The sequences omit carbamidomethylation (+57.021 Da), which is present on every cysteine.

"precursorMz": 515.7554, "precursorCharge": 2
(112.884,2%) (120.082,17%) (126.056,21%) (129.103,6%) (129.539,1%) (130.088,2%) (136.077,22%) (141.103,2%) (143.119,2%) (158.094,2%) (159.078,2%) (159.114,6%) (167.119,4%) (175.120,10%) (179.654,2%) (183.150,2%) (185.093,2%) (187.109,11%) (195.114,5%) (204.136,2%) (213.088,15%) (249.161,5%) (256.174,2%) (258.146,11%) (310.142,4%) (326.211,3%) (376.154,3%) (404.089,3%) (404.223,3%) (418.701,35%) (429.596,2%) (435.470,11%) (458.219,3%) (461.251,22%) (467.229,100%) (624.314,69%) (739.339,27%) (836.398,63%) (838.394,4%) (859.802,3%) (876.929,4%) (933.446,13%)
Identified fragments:
- 136.077: imm. Y
- 158.094: y1-NH3+
- 159.078: int(AS)
- 167.119: a2+
- 175.120: y1+
- 185.093: int(PD-CO)
- 195.114: b2+
- 213.088: int(PD)
- 310.142: int(PPD)
- 376.154: int(PDY)
- 404.223: y4+
- 418.701: y8++
- 458.219: y9-H2O++
- 461.251: y5+
- 467.229: y9++
- 624.314: y6+
- 739.339: y7+
- 836.398: y8+
- 933.446: y9+
Putative peptide: PPPDYGAASR [firm]
Matched intensity: 77%
Cleavages seen: 7 of 9
Protein match: BAR/IMD domain-containing adapter protein 2 (BAIAP2, Q9UQB8)
Location: 467-476
Taxon: Homo sapiens
Precursor neutral mass: 1029.496 Da
Order not shown by the fragments: A7-S9

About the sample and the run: The sample material stems from Homo sapiens. Precursor fragmentation: HCD.